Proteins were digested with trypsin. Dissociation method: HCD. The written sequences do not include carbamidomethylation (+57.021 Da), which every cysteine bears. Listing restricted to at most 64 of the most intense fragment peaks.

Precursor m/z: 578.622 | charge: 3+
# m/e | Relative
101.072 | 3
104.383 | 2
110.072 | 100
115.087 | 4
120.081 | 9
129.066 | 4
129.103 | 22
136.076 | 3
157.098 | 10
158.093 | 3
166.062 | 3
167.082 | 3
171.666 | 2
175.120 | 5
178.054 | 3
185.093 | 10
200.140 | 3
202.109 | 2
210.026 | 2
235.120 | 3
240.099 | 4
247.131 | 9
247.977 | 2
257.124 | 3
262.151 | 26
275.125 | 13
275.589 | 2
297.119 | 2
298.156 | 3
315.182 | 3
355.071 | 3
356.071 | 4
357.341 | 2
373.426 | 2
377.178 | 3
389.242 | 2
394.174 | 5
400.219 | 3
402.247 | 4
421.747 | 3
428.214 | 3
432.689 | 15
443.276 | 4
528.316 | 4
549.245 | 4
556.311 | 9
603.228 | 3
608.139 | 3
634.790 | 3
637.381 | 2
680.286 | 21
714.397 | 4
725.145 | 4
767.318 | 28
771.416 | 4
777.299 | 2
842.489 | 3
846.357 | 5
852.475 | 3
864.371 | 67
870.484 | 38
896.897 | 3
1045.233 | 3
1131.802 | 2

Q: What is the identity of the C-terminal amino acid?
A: It is arginine (R).

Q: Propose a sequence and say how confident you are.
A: KWKPSSGVPSTSDDSR
Certainty: very strong
Not ruled out: n/a

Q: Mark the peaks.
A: y8 (864.371), b8 (870.484), y7 (767.318), y2 (262.151), GV-CO internal (129.103), y6 (680.286), y8++ (432.689), PS internal (185.093), GV internal (157.098), y1 (175.120), y8-H2O (846.357), b7 (771.416), b3 (443.276), b6 (714.397), b2-NH3 (298.156), b2 (315.182), a8 (842.489), b8-H2O (852.475), PSTSDD internal (603.228), PSSGV internal (428.214), KPSS internal (400.219), b2++ (158.093), y3 (377.178), PS-H2O internal (167.082)

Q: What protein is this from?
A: Zinc finger CCHC-type and RNA-binding motif-containing protein 1 (ZCRB1, Q8TBF4), residues 184 to 199.